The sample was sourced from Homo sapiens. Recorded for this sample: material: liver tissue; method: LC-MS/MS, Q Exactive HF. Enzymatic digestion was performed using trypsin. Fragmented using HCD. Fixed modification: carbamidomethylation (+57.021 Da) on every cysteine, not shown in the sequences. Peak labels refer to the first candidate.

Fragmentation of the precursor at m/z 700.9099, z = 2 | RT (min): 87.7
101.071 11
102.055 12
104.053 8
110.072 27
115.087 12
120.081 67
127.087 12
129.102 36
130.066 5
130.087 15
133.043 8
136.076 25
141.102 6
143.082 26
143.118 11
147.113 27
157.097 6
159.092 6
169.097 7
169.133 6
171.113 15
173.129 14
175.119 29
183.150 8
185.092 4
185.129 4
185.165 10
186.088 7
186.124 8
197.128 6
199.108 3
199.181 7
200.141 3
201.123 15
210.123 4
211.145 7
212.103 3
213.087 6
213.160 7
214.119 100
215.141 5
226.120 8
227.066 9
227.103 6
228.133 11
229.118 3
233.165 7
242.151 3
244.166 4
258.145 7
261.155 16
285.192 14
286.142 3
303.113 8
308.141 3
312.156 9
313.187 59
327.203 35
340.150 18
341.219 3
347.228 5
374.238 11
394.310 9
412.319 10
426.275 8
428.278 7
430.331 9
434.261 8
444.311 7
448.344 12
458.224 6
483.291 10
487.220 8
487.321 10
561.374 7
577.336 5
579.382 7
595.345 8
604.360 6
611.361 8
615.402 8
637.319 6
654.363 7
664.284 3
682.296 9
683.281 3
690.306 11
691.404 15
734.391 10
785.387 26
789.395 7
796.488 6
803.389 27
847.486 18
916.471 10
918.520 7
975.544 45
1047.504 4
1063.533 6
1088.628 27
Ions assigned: 115.09 a1; 129.10 y1-H2O; 130.09 y1-NH3; 143.08 b1; 147.11 y1; 186.09 internal GAG; 186.12 a2; 214.12 b2; 228.13 internal AGV; 242.15 internal IGA; 258.15 internal SGL; 285.19 a3; 313.19 b3; 341.22 internal AVIG; 347.23 y3; 426.28 b4; 434.26 y4; 483.29 b5; 604.36 y6; 691.40 y7; 847.49 y9; 918.52 y10; 975.54 y11; 1088.63 y12
Plausible peptides: {"[+43.0058]-VAVIGAGVSGLSSIK": "near certain, 99%"}
Molecular formula: C61H109N17O20; Calculated monoisotopic mass: 1399.8035 Da; Precursor mass error: +1.3 ppm; Cleavages seen: 11 of 14; Source protein: Dimethylaniline monooxygenase [N-oxide-forming] 4 (FMO4, P31512); Location: 5-19; Observed mass: 1399.805 Da; Order taken from the database: G7-V8, G10-L11, S13-I14